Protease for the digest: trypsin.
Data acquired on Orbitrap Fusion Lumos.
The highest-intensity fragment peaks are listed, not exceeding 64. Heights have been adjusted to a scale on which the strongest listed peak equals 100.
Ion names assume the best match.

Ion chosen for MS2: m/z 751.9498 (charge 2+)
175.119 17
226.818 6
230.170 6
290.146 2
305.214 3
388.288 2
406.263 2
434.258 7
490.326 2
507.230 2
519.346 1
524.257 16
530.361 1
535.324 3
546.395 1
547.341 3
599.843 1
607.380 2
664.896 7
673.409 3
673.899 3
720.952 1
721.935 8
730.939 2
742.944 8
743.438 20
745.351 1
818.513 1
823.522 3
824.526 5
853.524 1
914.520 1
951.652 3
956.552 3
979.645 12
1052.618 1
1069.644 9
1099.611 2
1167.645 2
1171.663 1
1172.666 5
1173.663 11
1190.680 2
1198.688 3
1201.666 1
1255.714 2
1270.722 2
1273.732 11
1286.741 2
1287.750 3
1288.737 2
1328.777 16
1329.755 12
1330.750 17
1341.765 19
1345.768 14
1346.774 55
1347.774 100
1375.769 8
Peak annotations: [(175.119, "y1 +R"), (290.146, "y2 +D"), (524.257, "y4 +PH"), (956.552, "y5 +K(tmtpro)"), (1069.644, "y6 +L"), (535.324, "y6(2+)"), (434.258, "b1 +(tmtpro)-E"), (547.341, "b2 +L"), (979.645, "b3 +K(tmtpro)"), (607.380, "b5(2+) +PH"), (1328.777, "b6 +D"), (664.896, "b6(2+)"), (507.230, "y4-NH3"), (1052.618, "y6-NH3"), (406.263, "a1"), (519.346, "a2"), (951.652, "a3"), (742.944, "precursor-H2O(2+)"), (743.438, "precursor-NH3(2+)"), (305.214, "cleaved tag")]
Interpretation: (tmtpro)-ELK(tmtpro)PHDR (high)
Modified residues: a TMTpro tag on the N-terminus and a TMTpro tag on K3; Formula: C54[13C]14H113N15[15N]4O18; Calculated mass: 1501.8862 Da; Error: -0.8 ppm; Intensity explained: 30%; Bond coverage: 5 of 6; Precursor neutral mass: 1501.885 Da